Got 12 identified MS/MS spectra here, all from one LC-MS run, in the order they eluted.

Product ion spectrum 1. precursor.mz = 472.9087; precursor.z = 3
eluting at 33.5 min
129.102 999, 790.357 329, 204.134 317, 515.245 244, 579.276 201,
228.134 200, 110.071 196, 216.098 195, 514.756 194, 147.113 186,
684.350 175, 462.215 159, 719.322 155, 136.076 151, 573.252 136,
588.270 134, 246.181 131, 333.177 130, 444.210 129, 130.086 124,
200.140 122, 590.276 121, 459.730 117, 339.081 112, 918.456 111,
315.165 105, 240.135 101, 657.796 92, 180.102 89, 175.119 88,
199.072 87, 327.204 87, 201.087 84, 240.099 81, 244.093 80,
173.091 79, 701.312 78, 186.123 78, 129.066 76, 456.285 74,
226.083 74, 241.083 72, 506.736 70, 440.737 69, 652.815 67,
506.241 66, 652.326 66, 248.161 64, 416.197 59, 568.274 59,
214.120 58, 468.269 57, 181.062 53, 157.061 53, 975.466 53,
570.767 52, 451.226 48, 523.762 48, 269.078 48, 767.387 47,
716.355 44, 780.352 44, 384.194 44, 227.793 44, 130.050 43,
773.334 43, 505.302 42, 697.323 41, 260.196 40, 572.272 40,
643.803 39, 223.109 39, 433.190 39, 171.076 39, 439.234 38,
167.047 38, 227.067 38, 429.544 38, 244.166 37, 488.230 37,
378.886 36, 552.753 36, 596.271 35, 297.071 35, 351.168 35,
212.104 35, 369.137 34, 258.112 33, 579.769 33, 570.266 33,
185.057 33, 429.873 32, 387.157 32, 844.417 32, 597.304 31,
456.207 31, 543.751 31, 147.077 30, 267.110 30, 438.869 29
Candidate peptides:
#1 LKAEMDSHKETK (confidence 0.99)
PTMs: none
Bond coverage: 8 of 11
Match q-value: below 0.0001
From protein: Coiled-coil domain-containing protein 186 (Ccdc186, Q8C9S4)
Protein positions: 418-429
Organism: Mus musculus
Observed mass: 1415.704 Da
Order not shown by the fragments: D6-H8, K9-E10
Fragment ions: imm(H) 110.07 | y1-H2O 129.10 | y1-NH3 130.09 | y1 147.11 | y3-H2O++ 180.10 | y2 248.16 | y8++ 488.23 | y4 505.30 | y9-H2O++ 543.75 | y9++ 552.75 | y10-H2O++ 579.28 | y10-NH3++ 579.77 | y10++ 588.27 | y11-NH3++ 643.80 | y11++ 652.33 | y7 844.42 | y8 975.47

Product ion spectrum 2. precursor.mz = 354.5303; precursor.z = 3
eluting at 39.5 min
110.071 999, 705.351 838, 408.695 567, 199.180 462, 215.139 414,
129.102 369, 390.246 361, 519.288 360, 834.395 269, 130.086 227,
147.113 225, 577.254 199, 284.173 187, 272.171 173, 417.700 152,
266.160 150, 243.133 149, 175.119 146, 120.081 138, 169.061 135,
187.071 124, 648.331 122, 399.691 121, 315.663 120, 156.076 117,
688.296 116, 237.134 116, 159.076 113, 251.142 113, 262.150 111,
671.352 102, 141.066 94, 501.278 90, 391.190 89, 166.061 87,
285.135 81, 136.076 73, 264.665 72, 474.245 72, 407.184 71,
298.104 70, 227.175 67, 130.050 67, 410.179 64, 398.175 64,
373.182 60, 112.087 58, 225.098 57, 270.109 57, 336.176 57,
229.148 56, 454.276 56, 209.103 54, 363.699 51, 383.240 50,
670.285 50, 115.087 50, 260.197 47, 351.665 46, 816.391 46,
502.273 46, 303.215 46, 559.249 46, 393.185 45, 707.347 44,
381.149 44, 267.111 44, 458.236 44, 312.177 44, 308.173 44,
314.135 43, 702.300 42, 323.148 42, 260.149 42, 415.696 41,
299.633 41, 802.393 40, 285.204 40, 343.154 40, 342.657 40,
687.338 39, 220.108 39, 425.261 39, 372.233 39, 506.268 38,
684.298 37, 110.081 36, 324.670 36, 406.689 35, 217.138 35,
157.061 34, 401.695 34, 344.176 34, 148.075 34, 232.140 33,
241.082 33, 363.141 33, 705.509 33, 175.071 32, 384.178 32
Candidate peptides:
#1 RKEAADMLK (confidence 0.90)
PTMs: none
Bond coverage: 6 of 8
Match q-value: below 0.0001
From protein: Dynamin-1-like protein (Dnm1l, Q8K1M6)
Protein positions: 710-718
Organism: Mus musculus
Observed mass: 1060.569 Da
Order not shown by the fragments: R1-K2
Fragment ions: imm(R-NH3) 112.09 | y1-H2O 129.10 | y1-NH3 130.09 | y1 147.11 | y2 260.20 | b2 285.20 | y6-H2O++ 315.66 | y6++ 324.67 | b6++ 336.18 | b7-NH3++ 393.19 | b7++ 401.70 | b8++ 458.24 | y4 506.27 | y6 648.33 | b6 671.35 | b7 802.39

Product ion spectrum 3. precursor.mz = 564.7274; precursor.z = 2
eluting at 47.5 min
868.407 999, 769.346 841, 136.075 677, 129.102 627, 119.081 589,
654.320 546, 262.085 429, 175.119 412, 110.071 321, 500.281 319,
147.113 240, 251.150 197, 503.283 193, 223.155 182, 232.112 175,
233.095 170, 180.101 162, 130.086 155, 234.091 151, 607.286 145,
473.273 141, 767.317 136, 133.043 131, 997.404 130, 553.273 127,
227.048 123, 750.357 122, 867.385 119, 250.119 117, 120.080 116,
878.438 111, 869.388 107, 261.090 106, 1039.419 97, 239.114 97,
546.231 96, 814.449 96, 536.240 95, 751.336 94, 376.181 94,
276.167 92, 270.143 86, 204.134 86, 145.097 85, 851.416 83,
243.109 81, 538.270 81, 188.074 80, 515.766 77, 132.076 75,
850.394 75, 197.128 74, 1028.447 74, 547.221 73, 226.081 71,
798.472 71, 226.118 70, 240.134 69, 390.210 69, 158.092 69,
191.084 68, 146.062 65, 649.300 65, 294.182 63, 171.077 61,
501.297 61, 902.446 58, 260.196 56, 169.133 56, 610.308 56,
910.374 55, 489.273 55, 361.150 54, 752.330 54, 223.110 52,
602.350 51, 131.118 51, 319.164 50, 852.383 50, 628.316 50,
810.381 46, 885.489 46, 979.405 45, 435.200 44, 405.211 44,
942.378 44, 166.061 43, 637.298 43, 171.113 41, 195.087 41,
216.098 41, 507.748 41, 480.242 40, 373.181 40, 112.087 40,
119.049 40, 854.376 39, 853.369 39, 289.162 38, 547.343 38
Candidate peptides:
#1 METC(cam)AMETR (confidence 0.90)
PTMs: carbamidomethylation on C4
Bond coverage: 7 of 8
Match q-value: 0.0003
From protein: Cleavage stimulation factor subunit 2 tau variant (Cstf2t, Q8C7E9)
Protein positions: 447-455
Organism: Mus musculus
Observed mass: 1127.440 Da
Order not shown by the fragments: A5-M6
Fragment ions: imm(R-NH3) 112.09 | imm(C(cam)) 133.04 | y1-NH3 158.09 | y1 175.12 | a2 233.10 | b2 261.09 | y2 276.17 | y3 405.21 | y5 607.29 | y6 767.32 | y8-H2O 979.41 | y8 997.40
Likely interfering peptide: TC(cam)VDTYTNR/2 at m/z 565.25, with b2 262.09 | y2 289.16 | y3 390.21 | y4 553.27 | y5 654.32 | y6 769.35 | y8 1028.45

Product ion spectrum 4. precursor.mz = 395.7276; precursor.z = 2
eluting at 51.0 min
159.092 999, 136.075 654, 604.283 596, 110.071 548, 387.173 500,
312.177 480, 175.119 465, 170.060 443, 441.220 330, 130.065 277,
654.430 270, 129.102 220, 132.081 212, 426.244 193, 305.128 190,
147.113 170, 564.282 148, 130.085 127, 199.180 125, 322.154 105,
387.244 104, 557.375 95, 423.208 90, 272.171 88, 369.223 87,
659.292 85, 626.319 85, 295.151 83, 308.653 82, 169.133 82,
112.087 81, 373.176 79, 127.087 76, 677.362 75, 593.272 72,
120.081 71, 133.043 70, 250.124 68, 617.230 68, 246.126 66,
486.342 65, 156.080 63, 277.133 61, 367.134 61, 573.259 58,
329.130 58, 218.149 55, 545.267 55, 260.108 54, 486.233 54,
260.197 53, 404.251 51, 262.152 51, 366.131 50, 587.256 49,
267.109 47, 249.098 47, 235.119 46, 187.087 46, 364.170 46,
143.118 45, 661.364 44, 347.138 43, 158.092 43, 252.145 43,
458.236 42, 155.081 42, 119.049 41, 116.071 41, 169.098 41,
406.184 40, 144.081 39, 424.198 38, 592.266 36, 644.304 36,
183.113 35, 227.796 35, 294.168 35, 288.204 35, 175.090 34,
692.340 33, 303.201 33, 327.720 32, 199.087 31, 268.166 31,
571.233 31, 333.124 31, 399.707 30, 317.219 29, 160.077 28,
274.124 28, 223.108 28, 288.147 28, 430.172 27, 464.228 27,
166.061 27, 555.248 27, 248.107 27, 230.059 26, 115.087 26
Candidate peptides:
#1 LLC(cam)SVAK (confidence 0.90)
PTMs: carbamidomethylation on C3
Bond coverage: 6 of 6
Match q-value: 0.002
From protein: Zinc finger FYVE domain-containing protein 16 (Zfyve16, Q80U44)
Protein positions: 988-994
Organism: Mus musculus
Observed mass: 789.441 Da
Order not shown by the fragments: none
Fragment ions: y1-H2O 129.10 | y1-NH3 130.09 | imm(C(cam)) 133.04 | y1 147.11 | a2 199.18 | y2 218.15 | y3 317.22 | y4 404.25 | y5 564.28 | y6 677.36
Likely interfering peptide: AREESWGPPR/3 at m/z 395.53, with y1 175.12 | y2 272.17 | y3 369.22 | y4 426.24 | b4 486.23 | b5 573.26

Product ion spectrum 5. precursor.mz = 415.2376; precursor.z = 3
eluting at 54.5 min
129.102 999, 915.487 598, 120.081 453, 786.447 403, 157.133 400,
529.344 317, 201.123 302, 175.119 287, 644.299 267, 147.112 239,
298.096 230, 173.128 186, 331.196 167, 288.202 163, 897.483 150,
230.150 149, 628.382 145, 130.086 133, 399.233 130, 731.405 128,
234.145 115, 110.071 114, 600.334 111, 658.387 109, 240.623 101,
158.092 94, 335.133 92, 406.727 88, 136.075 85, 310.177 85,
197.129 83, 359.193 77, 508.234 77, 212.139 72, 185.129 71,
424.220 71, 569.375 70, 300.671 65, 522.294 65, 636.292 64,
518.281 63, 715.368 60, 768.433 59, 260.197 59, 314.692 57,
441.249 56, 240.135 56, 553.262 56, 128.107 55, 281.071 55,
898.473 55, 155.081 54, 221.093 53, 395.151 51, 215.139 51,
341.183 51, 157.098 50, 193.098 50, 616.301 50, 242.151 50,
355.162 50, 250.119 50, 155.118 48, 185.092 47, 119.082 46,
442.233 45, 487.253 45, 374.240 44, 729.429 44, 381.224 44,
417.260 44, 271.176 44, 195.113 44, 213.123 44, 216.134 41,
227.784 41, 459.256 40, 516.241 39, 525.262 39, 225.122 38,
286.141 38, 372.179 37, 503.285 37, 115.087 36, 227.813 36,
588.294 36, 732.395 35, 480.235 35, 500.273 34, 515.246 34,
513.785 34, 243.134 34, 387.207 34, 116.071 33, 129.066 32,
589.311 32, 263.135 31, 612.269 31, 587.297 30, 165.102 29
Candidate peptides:
#1 VTKEGAELQLR (confidence 0.99)
PTMs: none
Bond coverage: 8 of 10
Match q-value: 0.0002
From protein: Lysosomal alpha-glucosidase (Gaa, P70699)
Protein positions: 893-903
Organism: Mus musculus
Observed mass: 1242.691 Da
Order not shown by the fragments: V1-T2, L8-Q9
Fragment ions: y1-NH3 158.09 | a2 173.13 | y1 175.12 | b2 201.12 | y2-NH3 271.18 | y2 288.20 | internal-TKE-H2O 341.18 | internal-TKE 359.19 | y3-NH3 399.23 | y9-NH3++ 513.79 | y9++ 522.29 | y4 529.34 | y5 658.39 | b7 715.37 | y6 729.43 | y7-H2O 768.43 | y7 786.45 | y8-H2O 897.48 | y8-NH3 898.47 | y8 915.49

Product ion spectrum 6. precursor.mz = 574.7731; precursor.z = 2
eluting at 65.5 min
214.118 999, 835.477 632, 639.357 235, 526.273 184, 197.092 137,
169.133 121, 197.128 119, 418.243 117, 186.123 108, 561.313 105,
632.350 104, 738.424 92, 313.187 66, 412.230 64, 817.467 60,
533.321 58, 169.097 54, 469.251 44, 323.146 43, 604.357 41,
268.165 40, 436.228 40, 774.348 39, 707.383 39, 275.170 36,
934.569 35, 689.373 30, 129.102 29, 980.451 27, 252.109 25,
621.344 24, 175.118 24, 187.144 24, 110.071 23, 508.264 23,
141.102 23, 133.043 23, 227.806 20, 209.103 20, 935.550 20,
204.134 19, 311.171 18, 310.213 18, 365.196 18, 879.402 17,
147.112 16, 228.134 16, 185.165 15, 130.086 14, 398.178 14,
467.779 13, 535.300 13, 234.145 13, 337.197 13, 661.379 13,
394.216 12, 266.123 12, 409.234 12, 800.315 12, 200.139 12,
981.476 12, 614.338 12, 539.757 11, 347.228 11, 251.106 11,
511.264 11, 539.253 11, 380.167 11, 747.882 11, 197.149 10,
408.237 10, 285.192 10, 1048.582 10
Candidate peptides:
#1 APTDC(cam)C(cam)LALK (confidence 0.90)
PTMs: carbamidomethylation on C5 and carbamidomethylation on C6
Bond coverage: 4 of 9
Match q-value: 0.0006
From protein: Ras association (RalGDS/AF-6) and pleckstrin homology domains 1 (Raph1, F2Z3U3)
Protein positions: 463-472
Organism: Mus musculus
Observed mass: 1147.532 Da
Order not shown by the fragments: D4-L9
Fragment ions: y1-H2O 129.10 | y1-NH3 130.09 | imm(C(cam)) 133.04 | a2 141.10 | y1 147.11 | b2 169.10 | y9++ 539.25 | y9++ M+1 539.76 | b7-H2O 800.32 | y7 879.40 | y8 980.45
Likely interfering peptide: VNVPVIGGHAGK/2 at m/z 574.33, with y2 204.13 | b2 214.12 | y3 275.17 | b3 313.19 | y4 412.23 | y5 469.25 | y6 526.27 | y7 639.36 | y8 738.42 | y9 835.48 | y11 1048.58

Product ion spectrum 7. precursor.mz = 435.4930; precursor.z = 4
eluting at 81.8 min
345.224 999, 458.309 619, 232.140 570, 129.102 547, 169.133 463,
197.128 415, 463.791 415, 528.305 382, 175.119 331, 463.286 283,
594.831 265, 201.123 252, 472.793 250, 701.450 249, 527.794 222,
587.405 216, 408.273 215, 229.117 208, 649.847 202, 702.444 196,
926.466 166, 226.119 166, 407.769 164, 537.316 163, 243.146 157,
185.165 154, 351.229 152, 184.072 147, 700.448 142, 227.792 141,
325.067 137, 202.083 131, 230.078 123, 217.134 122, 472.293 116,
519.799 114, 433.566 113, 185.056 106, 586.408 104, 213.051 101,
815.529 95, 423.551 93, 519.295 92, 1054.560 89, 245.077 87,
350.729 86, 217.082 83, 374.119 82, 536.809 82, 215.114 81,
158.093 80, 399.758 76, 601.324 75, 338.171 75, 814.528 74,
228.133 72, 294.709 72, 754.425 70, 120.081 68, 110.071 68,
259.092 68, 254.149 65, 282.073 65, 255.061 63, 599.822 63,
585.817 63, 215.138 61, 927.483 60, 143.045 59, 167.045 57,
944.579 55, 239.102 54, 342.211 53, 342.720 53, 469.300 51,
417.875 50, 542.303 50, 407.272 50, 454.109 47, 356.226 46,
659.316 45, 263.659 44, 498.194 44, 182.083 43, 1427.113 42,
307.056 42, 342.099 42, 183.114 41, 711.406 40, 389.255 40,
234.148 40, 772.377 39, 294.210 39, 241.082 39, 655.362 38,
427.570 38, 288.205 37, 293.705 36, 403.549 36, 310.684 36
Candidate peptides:
#1 IVEVPFKGDVEHTIR (confidence 0.90)
PTMs: none
Bond coverage: 10 of 14
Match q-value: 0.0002
From protein: GMP reductase 2 (Gmpr2, Q99L27)
Protein positions: 292-306
Organism: Mus musculus
Observed mass: 1737.943 Da
Order not shown by the fragments: I1-V4, G8-D9
Fragment ions: imm(H) 110.07 | imm(F) 120.08 | y1-NH3 158.09 | y1 175.12 | a2 185.17 | y4++ 263.66 | y2 288.21 | y3 389.26 | y11+++ 433.57 | y9++ 527.79 | y10++ 601.32 | y11++ 649.85 | y5 655.36 | y6 754.43 | y8 926.47 | y9 1054.56
Likely interfering peptide: NDEELNKLLGR/3 at m/z 434.23, with b2 230.08 | y2 232.14 | y3 345.22 | y4 458.31 | y5 586.41 | y6 700.45

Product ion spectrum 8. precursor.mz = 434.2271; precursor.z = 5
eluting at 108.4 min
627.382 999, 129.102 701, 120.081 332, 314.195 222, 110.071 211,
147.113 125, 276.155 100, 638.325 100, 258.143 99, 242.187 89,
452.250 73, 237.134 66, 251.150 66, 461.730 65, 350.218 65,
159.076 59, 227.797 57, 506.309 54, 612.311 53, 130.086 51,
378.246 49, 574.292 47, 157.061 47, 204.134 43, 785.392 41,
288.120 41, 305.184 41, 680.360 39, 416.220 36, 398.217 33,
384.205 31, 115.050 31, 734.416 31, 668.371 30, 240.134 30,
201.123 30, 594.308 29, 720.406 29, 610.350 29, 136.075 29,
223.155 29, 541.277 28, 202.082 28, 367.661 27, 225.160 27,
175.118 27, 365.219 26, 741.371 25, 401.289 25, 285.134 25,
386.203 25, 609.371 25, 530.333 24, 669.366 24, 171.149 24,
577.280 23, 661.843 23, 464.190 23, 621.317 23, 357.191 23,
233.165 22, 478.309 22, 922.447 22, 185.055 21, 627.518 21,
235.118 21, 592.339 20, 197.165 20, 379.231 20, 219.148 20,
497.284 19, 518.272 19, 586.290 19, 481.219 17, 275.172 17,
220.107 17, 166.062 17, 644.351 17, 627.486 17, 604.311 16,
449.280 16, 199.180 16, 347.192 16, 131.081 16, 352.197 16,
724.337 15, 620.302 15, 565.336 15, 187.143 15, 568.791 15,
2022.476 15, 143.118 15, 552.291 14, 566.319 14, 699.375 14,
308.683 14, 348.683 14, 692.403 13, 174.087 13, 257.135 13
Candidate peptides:
#1 SNFVHLFVSTLHFPHEQK (confidence 0.99)
PTMs: none
Bond coverage: 11 of 17
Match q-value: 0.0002
From protein: Torsin-1B (Tor1b, Q9ER41)
Protein positions: 133-150
Organism: Mus musculus
Observed mass: 2166.099 Da
Order not shown by the fragments: S1-N2, F3-F7, H15-E16
Fragment ions: imm(H) 110.07 | imm(F) 120.08 | y1-H2O 129.10 | y1-NH3 130.09 | y1 147.11 | a2 174.09 | b2-NH3 185.06 | b2 202.08 | y2-NH3 258.14 | y2 275.17 | internal-VHL 350.22 | internal-TLH 352.20 | internal-FVH 384.21 | y3-H2O 386.20 | internal-HLF 398.22 | y7++ 461.73 | internal-FVHL 497.28 | y8++ 518.27 | y4 541.28 | y9++ 568.79 | y10++ 612.31 | y5 638.33 | y11++ 661.84 | y6 785.39 | y7 922.45

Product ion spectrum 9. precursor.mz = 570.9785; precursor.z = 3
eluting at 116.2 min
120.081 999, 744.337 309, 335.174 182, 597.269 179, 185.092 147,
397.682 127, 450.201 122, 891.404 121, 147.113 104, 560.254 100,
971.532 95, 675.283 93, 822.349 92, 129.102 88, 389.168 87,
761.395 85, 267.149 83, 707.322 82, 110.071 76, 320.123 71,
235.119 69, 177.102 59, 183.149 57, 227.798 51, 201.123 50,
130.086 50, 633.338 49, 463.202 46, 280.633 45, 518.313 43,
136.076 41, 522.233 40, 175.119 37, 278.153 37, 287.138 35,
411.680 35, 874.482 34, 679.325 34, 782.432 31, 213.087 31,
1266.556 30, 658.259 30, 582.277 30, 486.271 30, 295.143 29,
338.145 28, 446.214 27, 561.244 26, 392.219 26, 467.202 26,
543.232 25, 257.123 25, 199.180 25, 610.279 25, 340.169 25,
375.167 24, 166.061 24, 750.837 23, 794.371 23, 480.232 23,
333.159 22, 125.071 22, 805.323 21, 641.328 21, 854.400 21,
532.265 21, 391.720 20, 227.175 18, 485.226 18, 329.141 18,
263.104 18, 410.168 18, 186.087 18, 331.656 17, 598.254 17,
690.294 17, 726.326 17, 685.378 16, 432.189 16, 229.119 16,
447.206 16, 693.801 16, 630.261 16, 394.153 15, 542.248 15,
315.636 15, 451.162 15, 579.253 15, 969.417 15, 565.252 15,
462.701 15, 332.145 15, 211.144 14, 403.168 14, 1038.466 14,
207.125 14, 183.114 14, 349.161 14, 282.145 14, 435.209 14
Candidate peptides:
#1 EVAGQVGVPLQDLMVR (confidence 0.90)
PTMs: none
Bond coverage: 8 of 15
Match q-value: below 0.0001
Observed mass: 1709.914 Da
Order not shown by the fragments: E1-V2, A3-G7, L13-V15
Fragment ions: y1 175.12 | a2 201.12 | b2 229.12 | b3-H2O 282.15 | y8++ 486.27 | y4 518.31 | y5 633.34 | b7 641.33 | y6 761.40 | y15-H2O++ 782.43 | y7 874.48 | y8 971.53
Likely interfering peptide: DPPHNNFFFFDGMK/3 at m/z 571.59, with y1 147.11 | b2 213.09 | y2 278.15 | y3 335.17 | y4 450.20 | b5 561.24 | y5 597.27 | b6 675.28 | y6 744.34 | b7 822.35 | y7 891.40 | b8 969.42 | y10 1266.56

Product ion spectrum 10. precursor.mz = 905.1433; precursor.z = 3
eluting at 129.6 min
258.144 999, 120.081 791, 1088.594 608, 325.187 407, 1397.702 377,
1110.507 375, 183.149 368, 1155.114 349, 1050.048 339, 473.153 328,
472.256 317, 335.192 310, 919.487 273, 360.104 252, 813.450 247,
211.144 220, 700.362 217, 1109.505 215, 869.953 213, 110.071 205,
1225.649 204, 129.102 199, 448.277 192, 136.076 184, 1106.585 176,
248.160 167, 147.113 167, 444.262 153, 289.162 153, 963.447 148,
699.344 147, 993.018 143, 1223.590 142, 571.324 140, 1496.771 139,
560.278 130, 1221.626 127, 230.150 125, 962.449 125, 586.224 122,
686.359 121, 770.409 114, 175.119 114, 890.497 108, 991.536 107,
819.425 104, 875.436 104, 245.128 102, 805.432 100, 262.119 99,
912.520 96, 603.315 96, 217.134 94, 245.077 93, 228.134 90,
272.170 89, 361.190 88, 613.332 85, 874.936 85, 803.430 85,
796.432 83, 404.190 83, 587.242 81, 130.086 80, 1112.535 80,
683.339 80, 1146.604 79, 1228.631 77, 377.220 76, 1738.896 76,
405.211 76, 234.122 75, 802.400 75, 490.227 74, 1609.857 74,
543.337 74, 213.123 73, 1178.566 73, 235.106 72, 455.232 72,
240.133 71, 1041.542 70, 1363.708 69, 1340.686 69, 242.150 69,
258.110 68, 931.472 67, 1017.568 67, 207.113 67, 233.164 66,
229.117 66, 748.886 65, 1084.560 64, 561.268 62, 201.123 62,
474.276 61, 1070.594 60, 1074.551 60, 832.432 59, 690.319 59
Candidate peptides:
#1 SGIFPLNFVELVGDHPTSGANILSTK (confidence 0.99)
PTMs: none
Bond coverage: 19 of 25
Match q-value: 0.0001
From protein: SH3 domain-containing protein 19 (Sh3d19, Q91X43)
Protein positions: 616-641
Organism: Mus musculus
Observed mass: 2712.408 Da
Order not shown by the fragments: S1-I3, S18-I22
Fragment ions: imm(H) 110.07 | imm(F) 120.08 | y1-H2O 129.10 | y1-NH3 130.09 | y1 147.11 | internal-PL-CO 183.15 | internal-LS 201.12 | internal-PL 211.14 | internal-FP-CO 217.13 | internal-LN 228.13 | internal-VE 229.12 | a3 230.15 | internal-NF-CO 234.12 | b3-H2O 240.13 | internal-FP 245.13 | y2 248.16 | b3 258.14 | internal-NF 262.12 | internal-PLN 325.19 | y3 335.19 | internal-NFV 361.19 | a4 377.22 | b4 405.21 | y4 448.28 | internal-FPLN 472.26 | internal-NFVE 490.23 | internal-PLNFV 571.32 | y12++ 613.33 | internal-PLNFVE 700.36 | y15++ 748.89 | y16-H2O++ 796.43 | y16++ 805.43 | y17++ 869.95 | y9 890.50 | y18++ 919.49 | y10 991.54 | y19++ 993.02 | y20++ 1050.05 | y11-H2O 1070.59 | y11 1088.59 | y21++ 1106.59 | y22-NH3++ 1146.60 | y22++ 1155.11 | y12 1225.65 | y23++ 1228.63 | y13 1340.69 | y14 1397.70 | y15 1496.77 | y16 1609.86 | y17 1738.90

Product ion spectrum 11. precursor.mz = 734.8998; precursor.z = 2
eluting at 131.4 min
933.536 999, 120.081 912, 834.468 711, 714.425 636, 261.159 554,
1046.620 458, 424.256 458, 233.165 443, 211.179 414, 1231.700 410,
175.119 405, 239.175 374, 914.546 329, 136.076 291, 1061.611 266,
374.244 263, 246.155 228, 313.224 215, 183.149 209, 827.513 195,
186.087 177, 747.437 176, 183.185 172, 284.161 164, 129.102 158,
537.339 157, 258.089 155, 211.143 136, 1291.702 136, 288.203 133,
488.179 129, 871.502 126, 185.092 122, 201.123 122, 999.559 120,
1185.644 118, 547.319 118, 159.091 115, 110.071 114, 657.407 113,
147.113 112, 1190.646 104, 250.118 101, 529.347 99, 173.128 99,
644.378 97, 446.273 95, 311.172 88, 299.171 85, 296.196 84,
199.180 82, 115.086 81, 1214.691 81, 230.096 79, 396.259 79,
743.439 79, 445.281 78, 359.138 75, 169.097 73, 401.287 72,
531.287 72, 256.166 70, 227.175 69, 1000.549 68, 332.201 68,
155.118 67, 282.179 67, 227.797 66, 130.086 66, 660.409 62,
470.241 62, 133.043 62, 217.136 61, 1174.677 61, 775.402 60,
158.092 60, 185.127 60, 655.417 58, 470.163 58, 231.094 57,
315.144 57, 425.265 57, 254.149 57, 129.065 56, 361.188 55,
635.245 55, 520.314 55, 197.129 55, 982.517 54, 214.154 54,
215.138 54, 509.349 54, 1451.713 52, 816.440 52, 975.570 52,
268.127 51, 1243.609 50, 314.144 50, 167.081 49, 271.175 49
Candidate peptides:
#1 (ac)-AAVWQQVLAVDAR (confidence 0.90)
PTMs: acetylation on the N-terminus
Bond coverage: 10 of 12
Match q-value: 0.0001
From protein: WD repeat-containing protein 13 (Wdr13, Q91V09)
Protein positions: 2-14
Organism: Mus musculus
Observed mass: 1467.785 Da
Order not shown by the fragments: A1-A2, A9-V10
Fragment ions: y1-NH3 158.09 | imm(W) 159.09 | b2-H2O 167.08 | y1 175.12 | b2 185.09 | y2 246.16 | a3 256.17 | b3 284.16 | y3 361.19 | b4 470.24 | y5 531.29 | y6 644.38 | y7 743.44 | y8 871.50 | y9-NH3 982.52 | y9 999.56 | y10 1185.64

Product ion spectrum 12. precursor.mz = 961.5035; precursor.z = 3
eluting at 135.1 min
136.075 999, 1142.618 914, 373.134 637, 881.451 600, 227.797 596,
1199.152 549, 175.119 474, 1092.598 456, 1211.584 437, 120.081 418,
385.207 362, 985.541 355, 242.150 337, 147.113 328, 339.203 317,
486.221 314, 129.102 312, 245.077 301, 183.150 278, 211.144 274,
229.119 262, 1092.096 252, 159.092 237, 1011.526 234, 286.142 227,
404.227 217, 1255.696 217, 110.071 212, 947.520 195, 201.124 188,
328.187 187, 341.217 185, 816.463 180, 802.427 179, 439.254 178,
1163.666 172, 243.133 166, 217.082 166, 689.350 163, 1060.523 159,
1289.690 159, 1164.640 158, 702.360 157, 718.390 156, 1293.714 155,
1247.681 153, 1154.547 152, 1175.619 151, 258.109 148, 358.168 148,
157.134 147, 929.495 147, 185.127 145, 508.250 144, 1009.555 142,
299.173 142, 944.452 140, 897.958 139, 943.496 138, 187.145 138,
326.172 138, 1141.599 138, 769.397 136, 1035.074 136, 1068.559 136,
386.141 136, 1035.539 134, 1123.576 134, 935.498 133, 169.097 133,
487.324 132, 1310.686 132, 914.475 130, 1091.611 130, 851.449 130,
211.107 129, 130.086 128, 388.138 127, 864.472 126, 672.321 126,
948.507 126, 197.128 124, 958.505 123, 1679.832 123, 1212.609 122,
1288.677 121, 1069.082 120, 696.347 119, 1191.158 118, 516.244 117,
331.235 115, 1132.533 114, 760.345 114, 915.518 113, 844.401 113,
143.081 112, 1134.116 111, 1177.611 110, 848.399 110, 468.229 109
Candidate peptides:
#1 DEQLLTNVLETLRGDGNVLIAVDTAGR (confidence 0.90)
PTMs: none
Bond coverage: 13 of 26
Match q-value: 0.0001
From protein: Cleavage and polyadenylation specificity factor subunit 2 (Cpsf2, O35218)
Protein positions: 216-242
Organism: Mus musculus
Observed mass: 2881.489 Da
Order not shown by the fragments: D1-E2, L9-E10, T11-V18, A21-D23, T24-G26
Fragment ions: y1 175.12 | a2 217.08 | b2 245.08 | internal-AVD 286.14 | b3 373.13 | y4 404.23 | b4 486.22 | y7-NH3 672.32 | y7 689.35 | y8 802.43 | y17++ 864.47 | y9 915.52 | y19++ 985.54 | y20++ 1035.07 | y21++ 1092.10 | y21++ M+1 1092.60 | y22-NH3++ 1134.12 | y22++ 1142.62 | y23++ 1199.15 | y24++ 1255.70 | b15-H2O 1679.83

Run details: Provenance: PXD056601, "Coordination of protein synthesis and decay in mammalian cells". Material from Mus musculus was analysed. The study asks how changes in global protein synthesis rates alter protein degradation and dilution rates in mammalian cells. It combines live-cell imaging and modelling with label-free proteomics of mouse fibroblasts (NIH/3T3) and mouse embryonic stem cells (CGR8) treated with cycloheximide or DMSO vehicle. The proteins underwent trypsin digestion. Mass spectrometer Orbitrap Exploris 480, fragmentation HCD.